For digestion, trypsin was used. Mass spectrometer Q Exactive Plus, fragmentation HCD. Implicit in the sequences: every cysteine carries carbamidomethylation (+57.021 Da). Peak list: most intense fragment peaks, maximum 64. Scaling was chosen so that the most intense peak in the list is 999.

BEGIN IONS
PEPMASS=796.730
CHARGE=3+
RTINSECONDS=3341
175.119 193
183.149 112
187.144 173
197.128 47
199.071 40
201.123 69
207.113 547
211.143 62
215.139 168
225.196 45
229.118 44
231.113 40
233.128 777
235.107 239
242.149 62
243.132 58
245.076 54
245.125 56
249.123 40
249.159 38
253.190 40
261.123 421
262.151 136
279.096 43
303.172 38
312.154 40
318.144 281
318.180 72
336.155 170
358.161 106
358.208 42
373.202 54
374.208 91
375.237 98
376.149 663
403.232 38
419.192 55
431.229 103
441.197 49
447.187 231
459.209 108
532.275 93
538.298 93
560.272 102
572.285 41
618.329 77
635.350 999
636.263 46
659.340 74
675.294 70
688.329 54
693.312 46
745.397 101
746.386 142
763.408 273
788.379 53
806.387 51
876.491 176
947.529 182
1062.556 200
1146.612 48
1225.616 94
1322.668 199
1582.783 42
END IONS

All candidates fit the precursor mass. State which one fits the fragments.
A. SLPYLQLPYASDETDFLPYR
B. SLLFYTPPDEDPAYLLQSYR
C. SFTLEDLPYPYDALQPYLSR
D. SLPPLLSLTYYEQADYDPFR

Answer: C, SFTLEDLPYPYDALQPYLSR.

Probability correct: 0.99
Annotated peaks:
ion	m/z
y5	635.350
internal-PY-CO	233.128
internal-PYD	376.149
a2	207.113
internal-PY	261.123
b3-H2O	318.144
y6	763.408
b2	235.107
internal-PYDA	447.187
y9	1062.556
y11	1322.668
y1	175.119
y8	947.529
y7	876.491
internal-TL-CO	187.144
b3	336.155
internal-TL	215.139
y6-NH3	746.386
y2	262.151
internal-LP-CO	183.149
internal-TLED	459.209
internal-LED	358.161
b4-H2O	431.229
b5-H2O	560.272
y6-H2O	745.397
y3	375.237
y10	1225.616
y4	538.298
internal-LPY	374.208
y5-NH3	618.329
y5^2	318.180
b6-H2O	675.294
internal-LS	201.123
internal-LQ	242.149
internal-LP	211.143
internal-LE	243.132
y2-NH3	245.125
internal-PYDALQ	688.329
internal-ED	245.076
y6-H2O^2	373.202
b7-H2O	788.379
b7	806.387
internal-TL-H2O	197.128
b6	693.312
internal-PYPYD	636.263
internal-DL	229.118
internal-YD	279.096
y13	1582.783
y3-NH3	358.208
internal-FT-H2O	231.113
internal-FT	249.123